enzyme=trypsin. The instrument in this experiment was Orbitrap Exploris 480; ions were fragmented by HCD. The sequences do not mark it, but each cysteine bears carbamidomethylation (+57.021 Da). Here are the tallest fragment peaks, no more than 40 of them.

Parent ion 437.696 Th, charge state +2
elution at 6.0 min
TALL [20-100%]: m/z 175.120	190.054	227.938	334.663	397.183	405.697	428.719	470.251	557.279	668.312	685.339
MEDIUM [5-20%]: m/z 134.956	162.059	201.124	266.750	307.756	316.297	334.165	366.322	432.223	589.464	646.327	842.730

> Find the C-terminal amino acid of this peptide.
Arginine, R.

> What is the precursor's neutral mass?
The m/z less the proton mass (1.00728), all multiplied by 2, is 873.377 Da.

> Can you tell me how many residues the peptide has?
It has 7 residues.

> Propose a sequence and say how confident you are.
1) [Acetyl]-M[Oxidation]QSSAHR (99%)

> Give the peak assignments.
* 685.339 = y6
* 557.279 = y5
* 190.054 = b1
* 470.251 = y4
* 668.312 = y6-NH3
* 175.120 = y1
* 334.663 = y6-NH3++
* 405.697 = precursor-CH4SO++
* 334.165 = y6-H2O++
* 162.059 = a1

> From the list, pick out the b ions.
b1.

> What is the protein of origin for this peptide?
3-beta-hydroxysteroid-Delta(8), Delta(7)-isomerase (GW7_20069, G5BJH2, Heterocephalus glaber), residues 1 to 7 (other genes whose proteins hold it: 1).

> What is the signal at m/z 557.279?
Ion: y5. m/z: 557.279. Corresponds to the last 5 residues (SSAHR), charge 1+.